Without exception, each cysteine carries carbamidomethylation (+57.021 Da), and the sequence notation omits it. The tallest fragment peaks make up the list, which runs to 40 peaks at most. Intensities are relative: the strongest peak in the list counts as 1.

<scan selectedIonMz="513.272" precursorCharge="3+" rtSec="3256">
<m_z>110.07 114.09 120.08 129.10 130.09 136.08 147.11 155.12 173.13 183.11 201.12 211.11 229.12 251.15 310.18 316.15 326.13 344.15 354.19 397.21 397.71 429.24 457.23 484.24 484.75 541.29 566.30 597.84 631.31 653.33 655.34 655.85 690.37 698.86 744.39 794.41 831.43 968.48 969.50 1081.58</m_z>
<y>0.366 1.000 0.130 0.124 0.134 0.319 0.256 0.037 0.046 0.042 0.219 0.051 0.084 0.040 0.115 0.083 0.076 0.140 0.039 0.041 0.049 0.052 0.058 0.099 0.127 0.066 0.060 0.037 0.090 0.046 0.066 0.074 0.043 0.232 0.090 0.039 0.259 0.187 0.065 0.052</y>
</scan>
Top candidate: (ac)-VSDILHSIFSSYK
Est. probability: 0.90
Mods: acetylation on the N-terminus
Formula: C71H108N16O22
Matched intensity: 92%
Backbone bonds with an ion: 12 of 12
From protein: Importin-5 (IPO5, O00410)
Protein's organism: Homo sapiens
Observed mass: 1536.794 Da
Fragment matches:
| m/z | ion |
|---|---|
| 147.11 | y(1) |
| 310.18 | y(2) |
| 397.21 | y(3) |
| 484.24 | y(4) |
| 631.31 | y(5) |
| 744.39 | y(6) |
| 831.43 | y(7) |
| 968.48 | y(8) |
| 484.75 | y(8) 2+ |
| 541.29 | y(9) 2+ |
| 597.84 | y(10) 2+ |
| 655.34 | y(11) 2+ |
| 698.86 | y(12) 2+ |
| 229.12 | b(2) |
| 344.15 | b(3) |
| 457.23 | b(4) |
| 354.19 | b(6) 2+ |
| 794.41 | b(7) |
| 397.71 | b(7) 2+ |
| 129.10 | y(1)-H2O |
| 130.09 | y(1)-NH3 |
| 211.11 | b(2)-H2O |
| 326.13 | b(3)-H2O |
| 114.09 | a(1) |
| 201.12 | a(2) |
| 316.15 | a(3) |
| 429.24 | a(4) |
| 251.15 | internal LH |
| 110.07 | immonium H |
| 120.08 | immonium F |
| 136.08 | immonium Y |
| 655.85 | y(11) 2+ isotope |

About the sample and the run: Sample origin: Homo sapiens. Digested with trypsin. MS2 fragmentation method: HCD.